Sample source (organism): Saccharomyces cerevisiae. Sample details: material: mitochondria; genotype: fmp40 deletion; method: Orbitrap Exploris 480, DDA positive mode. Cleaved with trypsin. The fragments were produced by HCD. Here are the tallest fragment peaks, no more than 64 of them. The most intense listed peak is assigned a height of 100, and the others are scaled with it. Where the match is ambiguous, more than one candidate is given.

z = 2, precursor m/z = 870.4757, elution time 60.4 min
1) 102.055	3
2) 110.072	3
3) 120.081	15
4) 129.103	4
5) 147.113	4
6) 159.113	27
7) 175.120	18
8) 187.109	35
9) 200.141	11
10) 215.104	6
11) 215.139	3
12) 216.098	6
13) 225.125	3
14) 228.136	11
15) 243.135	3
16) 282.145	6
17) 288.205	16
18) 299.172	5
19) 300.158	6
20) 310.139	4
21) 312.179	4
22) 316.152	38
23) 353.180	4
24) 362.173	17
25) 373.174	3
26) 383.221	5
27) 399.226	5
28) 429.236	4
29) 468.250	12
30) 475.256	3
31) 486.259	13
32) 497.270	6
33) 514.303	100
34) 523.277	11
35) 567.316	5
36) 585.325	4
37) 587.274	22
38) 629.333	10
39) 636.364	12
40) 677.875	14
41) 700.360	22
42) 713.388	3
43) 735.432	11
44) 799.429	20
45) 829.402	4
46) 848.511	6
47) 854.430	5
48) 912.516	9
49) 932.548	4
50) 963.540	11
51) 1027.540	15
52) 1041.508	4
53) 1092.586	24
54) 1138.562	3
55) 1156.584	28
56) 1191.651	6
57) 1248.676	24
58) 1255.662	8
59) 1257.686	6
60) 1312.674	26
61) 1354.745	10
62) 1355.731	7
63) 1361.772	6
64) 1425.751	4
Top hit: NLASPPNNPIYGLELK
ID confidence: 0.90
Modified residues: none
Calculated monoisotopic mass: 1738.9254 Da
From protein: Mitochondrial escape protein 2 (YME2, P32843)
Residues: 114-129
Measured neutral mass: 1738.937 Da
Assigned peaks:
1) 102.055	3 immonium E
2) 110.072	3 n/a
3) 120.081	15 n/a
4) 129.103	4 y1-H2O
5) 147.113	4 y1
6) 159.113	27 n/a
7) 175.120	18 n/a
8) 187.109	35 n/a
9) 200.141	11 a2
10) 215.104	6 n/a
11) 215.139	3 n/a
12) 216.098	6 n/a
13) 225.125	3 n/a
14) 228.136	11 b2
15) 243.135	3 n/a
16) 282.145	6 b3-NH3
17) 288.205	16 n/a
18) 299.172	5 b3
19) 300.158	6 n/a
20) 310.139	4 n/a
21) 312.179	4 n/a
22) 316.152	38 n/a
23) 353.180	4 n/a
24) 362.173	17 n/a
25) 373.174	3 n/a
26) 383.221	5 n/a
27) 399.226	5 n/a
28) 429.236	4 n/a
29) 468.250	12 n/a
30) 475.256	3 n/a
31) 486.259	13 n/a
32) 497.270	6 n/a
33) 514.303	100 n/a
34) 523.277	11 n/a
35) 567.316	5 n/a
36) 585.325	4 n/a
37) 587.274	22 n/a
38) 629.333	10 n/a
39) 636.364	12 n/a
40) 677.875	14 y12++
41) 700.360	22 n/a
42) 713.388	3 n/a
43) 735.432	11 n/a
44) 799.429	20 n/a
45) 829.402	4 n/a
46) 848.511	6 n/a
47) 854.430	5 n/a
48) 912.516	9 n/a
49) 932.548	4 y8
50) 963.540	11 n/a
51) 1027.540	15 n/a
52) 1041.508	4 n/a
53) 1092.586	24 n/a
54) 1138.562	3 n/a
55) 1156.584	28 n/a
56) 1191.651	6 n/a
57) 1248.676	24 n/a
58) 1255.662	8 n/a
59) 1257.686	6 y11
60) 1312.674	26 n/a
61) 1354.745	10 y12
62) 1355.731	7 n/a
63) 1361.772	6 n/a
64) 1425.751	4 n/a